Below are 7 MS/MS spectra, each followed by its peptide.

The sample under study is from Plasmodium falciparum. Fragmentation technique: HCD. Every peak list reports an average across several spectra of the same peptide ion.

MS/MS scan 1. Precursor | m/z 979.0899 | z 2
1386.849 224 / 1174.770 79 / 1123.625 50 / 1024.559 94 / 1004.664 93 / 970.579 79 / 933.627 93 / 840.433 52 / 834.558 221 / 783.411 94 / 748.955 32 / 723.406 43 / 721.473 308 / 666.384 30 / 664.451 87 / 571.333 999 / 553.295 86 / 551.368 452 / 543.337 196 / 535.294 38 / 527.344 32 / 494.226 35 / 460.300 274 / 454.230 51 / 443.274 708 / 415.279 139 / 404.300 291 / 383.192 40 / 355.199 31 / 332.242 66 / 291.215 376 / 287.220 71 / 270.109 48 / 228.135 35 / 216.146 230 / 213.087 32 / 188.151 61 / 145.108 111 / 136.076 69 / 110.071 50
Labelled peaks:
* 291.215 = y1 +K(itraq4)
* 404.300 = y2 +L
* 551.368 = y3 +F
* 664.451 = y4 +I
* 721.473 = y5 +G
* 834.558 = y6 +L
* 933.627 = y7 +V
* 1004.664 = y8 +A
* 1174.770 = y10 +GL
* 1386.849 = y12 +PD
* 216.146 = b1 +(itraq4)-A
* 443.274 = b3 +VQ
* 571.333 = b4 +Q
* 783.411 = b6 +PD
* 840.433 = b7 +G
* 1024.559 = b9 +LA
* 1123.625 = b10 +V
* 748.955 = y13-H2O²⁺
* 188.151 = a1
* 287.220 = a2
* 415.279 = a3
* 543.337 = a4
* 970.579 = precursor-NH3²⁺
* 213.087 = internal-PD
* 228.135 = internal-VQ
* 270.109 = internal-PDG
* 383.192 = internal-PDGL
* 454.230 = internal-PDGLA
* 553.295 = internal-PDGLAV
* 145.108 = tag ion
Match: (itraq4)-AVQQPDGLAVLGIFLK(itraq4) - near certain

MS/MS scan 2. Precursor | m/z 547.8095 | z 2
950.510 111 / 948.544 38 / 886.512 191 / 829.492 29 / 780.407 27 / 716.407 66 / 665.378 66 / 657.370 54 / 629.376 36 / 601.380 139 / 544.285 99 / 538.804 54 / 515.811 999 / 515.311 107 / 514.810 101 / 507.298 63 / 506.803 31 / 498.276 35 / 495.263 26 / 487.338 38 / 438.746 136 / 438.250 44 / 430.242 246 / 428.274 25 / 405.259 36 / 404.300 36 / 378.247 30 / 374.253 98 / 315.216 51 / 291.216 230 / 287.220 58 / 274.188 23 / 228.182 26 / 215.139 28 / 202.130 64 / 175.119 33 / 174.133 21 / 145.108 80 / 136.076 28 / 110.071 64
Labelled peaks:
* 291.216 = y1 +K(itraq4)
* 438.250 = y2 +M(ox)
* 665.378 = y4 +NL
* 780.407 = y5 +D
* 202.130 = b1 +(itraq4)-G
* 315.216 = b2 +I
* 430.242 = b3 +D
* 544.285 = b4 +N
* 657.370 = b5 +L
* 274.188 = y1-NH3
* 374.253 = y2-CH4SO
* 487.338 = y3-CH4SO
* 601.380 = y4-CH4SO
* 716.407 = y5-CH4SO
* 829.492 = y6-CH4SO
* 287.220 = a2
* 629.376 = a5
* 515.811 = precursor-CH4SO²⁺
* 538.804 = precursor-H2O²⁺
* 145.108 = tag ion
Match: (itraq4)-GIDNLM(ox)K(itraq4) - near certain
Species: Plasmodium falciparum

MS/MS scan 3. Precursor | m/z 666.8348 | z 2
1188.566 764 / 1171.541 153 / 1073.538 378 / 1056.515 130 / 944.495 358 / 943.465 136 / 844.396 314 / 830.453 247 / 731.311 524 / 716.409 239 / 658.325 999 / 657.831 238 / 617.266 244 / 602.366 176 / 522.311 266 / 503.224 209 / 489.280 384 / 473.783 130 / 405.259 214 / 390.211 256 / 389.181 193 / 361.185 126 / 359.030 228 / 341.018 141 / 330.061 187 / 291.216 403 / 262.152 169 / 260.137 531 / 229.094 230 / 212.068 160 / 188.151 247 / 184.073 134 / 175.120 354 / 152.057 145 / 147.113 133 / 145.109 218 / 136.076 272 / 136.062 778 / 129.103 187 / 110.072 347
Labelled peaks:
* 175.120 = y1 +R
* 262.152 = y2 +S
* 390.211 = y3 +Q
* 489.280 = y4 +V
* 602.366 = y5 +I
* 716.409 = y6 +N
* 830.453 = y7 +N
* 944.495 = y8 +N
* 1073.538 = y9 +E
* 260.137 = b1 +(itraq4)-D
* 389.181 = b2 +E
* 503.224 = b3 +N
* 617.266 = b4 +N
* 731.311 = b5 +N
* 844.396 = b6 +I
* 943.465 = b7 +V
* 1056.515 = y9-NH3
* 361.185 = a2
* 657.831 = precursor-H2O²⁺
* 658.325 = precursor-NH3²⁺
* 229.094 = internal-NN
* 145.109 = tag ion
Match: (itraq4)-DENNNIVQSR - near certain

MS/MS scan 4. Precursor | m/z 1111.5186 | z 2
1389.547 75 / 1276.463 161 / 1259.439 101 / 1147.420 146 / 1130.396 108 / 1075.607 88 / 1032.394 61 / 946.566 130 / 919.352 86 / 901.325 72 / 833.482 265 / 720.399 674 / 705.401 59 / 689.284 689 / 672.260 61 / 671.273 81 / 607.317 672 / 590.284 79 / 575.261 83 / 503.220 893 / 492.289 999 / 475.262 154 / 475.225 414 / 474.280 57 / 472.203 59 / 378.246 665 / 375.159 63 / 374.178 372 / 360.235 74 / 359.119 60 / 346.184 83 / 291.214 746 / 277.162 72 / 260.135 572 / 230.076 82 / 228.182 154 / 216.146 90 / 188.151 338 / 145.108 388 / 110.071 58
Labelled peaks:
* 291.214 = y1 +K(itraq4)
* 378.246 = y2 +S
* 492.289 = y3 +N
* 607.317 = y4 +D
* 720.399 = y5 +I
* 833.482 = y6 +I
* 946.566 = y7 +L
* 1075.607 = y8 +E
* 260.135 = b1 +(itraq4)-D
* 374.178 = b2 +N
* 503.220 = b3 +E
* 689.284 = b5 +AD
* 1032.394 = b8 +NDN
* 1147.420 = b9 +D
* 1276.463 = b10 +E
* 1389.547 = b11 +L
* 360.235 = y2-H2O
* 474.280 = y3-H2O
* 475.262 = y3-NH3
* 590.284 = y4-NH3
* 671.273 = b5-H2O
* 672.260 = b5-NH3
* 901.325 = b7-NH3
* 1130.396 = b9-NH3
* 1259.439 = b10-NH3
* 346.184 = a2
* 475.225 = a3
* 230.076 = internal-DN
* 359.119 = internal-NDE
* 472.203 = internal-NDEL
* 145.108 = tag ion
Match: (itraq4)-DNEADNDNDELIIDNSK(itraq4) - near certain

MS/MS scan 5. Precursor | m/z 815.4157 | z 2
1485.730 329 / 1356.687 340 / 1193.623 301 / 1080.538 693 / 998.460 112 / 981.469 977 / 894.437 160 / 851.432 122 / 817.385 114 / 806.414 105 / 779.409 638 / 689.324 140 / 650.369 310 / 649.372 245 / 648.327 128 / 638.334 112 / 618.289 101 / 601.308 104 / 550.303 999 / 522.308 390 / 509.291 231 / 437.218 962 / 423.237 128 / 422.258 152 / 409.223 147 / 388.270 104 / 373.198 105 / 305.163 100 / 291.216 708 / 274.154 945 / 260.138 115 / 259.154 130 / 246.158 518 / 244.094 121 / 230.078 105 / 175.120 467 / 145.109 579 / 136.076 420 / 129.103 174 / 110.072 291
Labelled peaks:
* 175.120 = y1 +R
* 423.237 = y3 +TF
* 650.369 = y5 +NI
* 779.409 = y6 +E
* 894.437 = y7 +D
* 981.469 = y8 +S
* 1080.538 = y9 +V
* 1193.623 = y10 +L
* 1356.687 = y11 +Y
* 274.154 = b1 +(itraq4)-E
* 437.218 = b2 +Y
* 550.303 = b3 +L
* 649.372 = b4 +V
* 851.432 = b6 +SD
* 305.163 = y2-NH3
* 246.158 = a1
* 409.223 = a2
* 522.308 = a3
* 806.414 = precursor-H2O²⁺
* 244.094 = internal-EN
* 136.076 = immonium Y
* 145.109 = tag ion
Match: (itraq4)-EYLVSDENITFR - near certain

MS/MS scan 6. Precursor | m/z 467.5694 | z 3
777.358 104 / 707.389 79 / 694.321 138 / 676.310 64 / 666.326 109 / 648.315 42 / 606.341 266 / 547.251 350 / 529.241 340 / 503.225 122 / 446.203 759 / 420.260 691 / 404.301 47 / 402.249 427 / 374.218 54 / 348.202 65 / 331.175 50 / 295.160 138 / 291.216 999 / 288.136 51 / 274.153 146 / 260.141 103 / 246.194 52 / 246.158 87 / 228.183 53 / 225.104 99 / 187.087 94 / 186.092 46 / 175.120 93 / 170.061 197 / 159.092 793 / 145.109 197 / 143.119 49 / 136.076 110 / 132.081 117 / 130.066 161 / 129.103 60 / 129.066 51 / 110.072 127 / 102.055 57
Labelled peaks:
* 291.216 = y1 +K(itraq4)
* 420.260 = y2 +E
* 606.341 = y3 +W
* 707.389 = y4 +T
* 274.153 = b1 +(itraq4)-E
* 331.175 = b2 +G
* 446.203 = b3 +D
* 547.251 = b4 +T
* 694.321 = b5 +F
* 402.249 = y2-H2O
* 295.160 = y3-NH3²⁺
* 529.241 = b4-H2O
* 676.310 = b5-H2O
* 777.358 = b6-H2O
* 246.158 = a1
* 666.326 = a5
* 260.141 = internal-TW-CO
* 288.136 = internal-TW
* 102.055 = immonium E
* 159.092 = immonium W
* 145.109 = tag ion
Match: (itraq4)-EGDTFTWEK(itraq4) - near certain

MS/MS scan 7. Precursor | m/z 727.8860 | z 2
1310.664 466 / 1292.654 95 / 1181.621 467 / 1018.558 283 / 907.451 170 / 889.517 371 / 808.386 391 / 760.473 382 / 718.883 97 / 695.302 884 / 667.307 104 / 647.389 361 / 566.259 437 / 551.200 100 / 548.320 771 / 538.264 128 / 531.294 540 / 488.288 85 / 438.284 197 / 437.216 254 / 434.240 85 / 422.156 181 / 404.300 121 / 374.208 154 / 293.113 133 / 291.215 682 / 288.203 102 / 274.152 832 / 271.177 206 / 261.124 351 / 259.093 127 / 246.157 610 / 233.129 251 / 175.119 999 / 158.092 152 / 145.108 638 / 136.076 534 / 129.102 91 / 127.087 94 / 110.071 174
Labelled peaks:
* 175.119 = y1 +R
* 288.203 = y2 +L
* 548.320 = y4 +PY
* 647.389 = y5 +V
* 760.473 = y6 +I
* 889.517 = y7 +E
* 1018.558 = y8 +E
* 1181.621 = y9 +Y
* 274.152 = b1 +(itraq4)-E
* 437.216 = b2 +Y
* 566.259 = b3 +E
* 695.302 = b4 +E
* 808.386 = b5 +I
* 907.451 = b6 +V
* 158.092 = y1-NH3
* 271.177 = y2-NH3
* 434.240 = y3-NH3
* 531.294 = y4-NH3
* 246.157 = a1
* 538.264 = a3
* 667.307 = a4
* 718.883 = precursor-H2O²⁺
* 233.129 = internal-PY-CO
* 259.093 = internal-EE
* 261.124 = internal-PY
* 293.113 = internal-YE
* 374.208 = internal-PYL
* 422.156 = internal-YEE
* 136.076 = immonium Y
* 145.108 = tag ion
Match: (itraq4)-EYEEIVPYLR - near certain
Species: Plasmodium falciparum